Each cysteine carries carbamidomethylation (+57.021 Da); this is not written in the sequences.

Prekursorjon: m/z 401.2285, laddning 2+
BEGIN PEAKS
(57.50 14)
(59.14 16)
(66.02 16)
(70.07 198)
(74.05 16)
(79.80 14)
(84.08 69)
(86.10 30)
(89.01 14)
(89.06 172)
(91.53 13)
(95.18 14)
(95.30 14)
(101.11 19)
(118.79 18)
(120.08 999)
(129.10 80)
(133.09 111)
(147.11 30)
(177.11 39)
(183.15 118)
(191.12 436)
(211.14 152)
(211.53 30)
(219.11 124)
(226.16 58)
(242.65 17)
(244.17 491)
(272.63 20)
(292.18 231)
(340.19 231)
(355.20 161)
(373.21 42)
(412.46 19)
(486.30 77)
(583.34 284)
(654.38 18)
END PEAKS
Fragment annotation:
70.07 → P immonium
84.08 → K-NH3 immonium
86.10 → L/I immonium
101.11 → K immonium
120.08 → F immonium
129.10 → y1-H2O
147.11 → y1
183.15 → int(PL-CO)
191.12 → a2
211.14 → int(PL)
219.11 → b2
226.16 → y2-H2O
244.17 → y2
292.18 → y5^2
340.19 → int(PLE)
355.20 → y3-H2O
373.21 → y3
486.30 → y4
583.34 → y5
654.38 → y6
Candidate: FAPLEPK, probability 0.99
Mods: none
Elemental formula: C39H60N8O10
Bonds covered: 6 of 6
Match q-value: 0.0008
Taxon: Stylophora pistillata

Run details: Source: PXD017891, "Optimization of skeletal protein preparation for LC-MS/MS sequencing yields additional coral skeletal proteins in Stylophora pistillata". The analysed material came from Stylophora pistillata. Conditions of this sample: material: skeleton organic matrix; extract: water-insoluble organic matrix (ISOM). Proteins were subjected to digestion with trypsin. MS/MS acquired on Orbitrap Fusion Lumos.